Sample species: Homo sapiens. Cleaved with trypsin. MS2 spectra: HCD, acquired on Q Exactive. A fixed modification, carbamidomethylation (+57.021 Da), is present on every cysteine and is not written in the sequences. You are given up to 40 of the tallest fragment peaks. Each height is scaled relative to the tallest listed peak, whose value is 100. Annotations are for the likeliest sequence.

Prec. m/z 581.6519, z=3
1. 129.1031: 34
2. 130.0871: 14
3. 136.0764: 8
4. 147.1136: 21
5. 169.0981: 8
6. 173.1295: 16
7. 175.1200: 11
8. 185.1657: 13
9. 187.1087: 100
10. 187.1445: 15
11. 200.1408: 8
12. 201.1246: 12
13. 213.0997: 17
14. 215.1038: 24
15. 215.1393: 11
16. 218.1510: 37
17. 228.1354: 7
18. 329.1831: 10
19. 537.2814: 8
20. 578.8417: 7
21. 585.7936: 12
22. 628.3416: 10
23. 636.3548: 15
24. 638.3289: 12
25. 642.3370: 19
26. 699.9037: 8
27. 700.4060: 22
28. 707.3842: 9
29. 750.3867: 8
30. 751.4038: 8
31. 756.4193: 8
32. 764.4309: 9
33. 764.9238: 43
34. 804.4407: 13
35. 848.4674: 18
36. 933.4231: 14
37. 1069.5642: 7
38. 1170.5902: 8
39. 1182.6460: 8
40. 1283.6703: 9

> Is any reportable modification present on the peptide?
Yes, specifically deamidation on N5 and deamidation on Q14.

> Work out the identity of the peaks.
147.1136 y(1) +K, 218.1510 y(2) +A, 578.8417 y(11)²⁺, 636.3548 y(12)²⁺ +N[+0.9840], 700.4060 y(13)²⁺ +K, 764.9238 y(14)²⁺ +E, 215.1038 b(2) +DV, 1170.5902 b(11), 585.7936 b(11)²⁺, 1283.6703 b(12) +L, 642.3370 b(12)²⁺, 129.1031 y(1)-H2O, 130.0871 y(1)-NH3, 200.1408 y(2)-H2O, 201.1246 y(2)-NH3, 329.1831 y(3)-H2O, 187.1087 a(2)

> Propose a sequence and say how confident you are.
DVEKN[+0.9840]RVEAGALLQ[+0.9840]AK
Confidence: probable, 95%

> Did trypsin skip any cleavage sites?
Cleavage did not occur after K4 and R6; the total is 2.

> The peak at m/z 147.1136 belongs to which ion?
The peak at m/z 147.1136 is assigned to y(1), which represents the last residue (K), charge 1+.

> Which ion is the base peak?
Ion: a(2). m/z: 187.1087. Corresponds to the first 2 residues (DV), charge 1+, minus CO.